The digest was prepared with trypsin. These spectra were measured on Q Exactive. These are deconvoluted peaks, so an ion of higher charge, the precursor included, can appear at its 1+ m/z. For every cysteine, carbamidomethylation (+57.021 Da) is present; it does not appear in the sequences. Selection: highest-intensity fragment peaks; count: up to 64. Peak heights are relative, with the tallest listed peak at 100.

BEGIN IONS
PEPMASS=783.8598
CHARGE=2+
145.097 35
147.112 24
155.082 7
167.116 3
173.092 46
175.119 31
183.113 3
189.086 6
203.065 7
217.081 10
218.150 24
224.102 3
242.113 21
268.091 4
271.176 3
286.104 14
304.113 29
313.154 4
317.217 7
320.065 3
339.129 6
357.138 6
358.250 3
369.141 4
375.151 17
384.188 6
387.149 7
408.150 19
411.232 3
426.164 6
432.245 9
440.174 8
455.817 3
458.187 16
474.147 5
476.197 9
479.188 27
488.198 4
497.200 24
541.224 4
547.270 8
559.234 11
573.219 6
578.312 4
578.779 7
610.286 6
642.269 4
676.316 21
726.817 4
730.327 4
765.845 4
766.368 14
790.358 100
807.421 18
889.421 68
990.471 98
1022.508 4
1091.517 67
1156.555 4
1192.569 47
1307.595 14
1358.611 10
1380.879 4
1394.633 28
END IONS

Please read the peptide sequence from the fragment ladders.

The neutral mass calculated from the precursor m/z 783.8598 and charge 2+ is 1565.705 Da.

y-ion ladder, read starting at the C-terminus, from H2O plus a proton (19.018):
y1 147.112: +128.094 = K
y2 218.150: +71.038 = A
y3 317.217: +99.067 = V
y4 432.245: +115.028 = D
y5 547.270: +115.025 = D
y6 676.316: +129.046 = E
y7 790.358: +114.042 = N
y8 889.421: +99.063 = V
y9 990.471: +101.050 = T
y10 1091.517: +101.046 = T
y11 1192.569: +101.052 = T
y12 1307.595: +115.026 = D
y13 1394.633: +87.038 = S
From the final y ion to the full peptide (MH+): 172.08 = maybe A + T; order not shown

b series read N-terminus first; origin at a proton (1.007):
b2 173.092: +172.085 = maybe A + T; order not shown
b4 375.151: +202.059 = maybe A + M, or D + S; order not shown
b5 476.197: +101.046 = T

Putting the steps together: {172.085}SDTTTVNEDDVAK. This is not a full sequence.

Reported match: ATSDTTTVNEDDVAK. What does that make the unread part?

Gap 172.085 -> AT (172.085)
Total: 1565.706 Da calculated, 1565.705 Da from the precursor.

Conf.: confident
Annotation:
145.097: a2
147.112: y1
155.082: b2-H2O
173.092: b2
189.086: int(TS)
203.065: int(SD)
217.081: int(DT)
218.150: y2
242.113: b3-H2O
286.104: int(TSD-H2O)
304.113: int(TSD)
317.217: y3
357.138: b4-H2O
375.151: b4
432.245: y4
458.187: b5-H2O
474.147: int(NEDD)
476.197: b5
547.270: y5
559.234: b6-H2O
676.316: y6
790.358: y7
889.421: y8
990.471: y9
1091.517: y10
1192.569: y11
1307.595: y12
1394.633: y13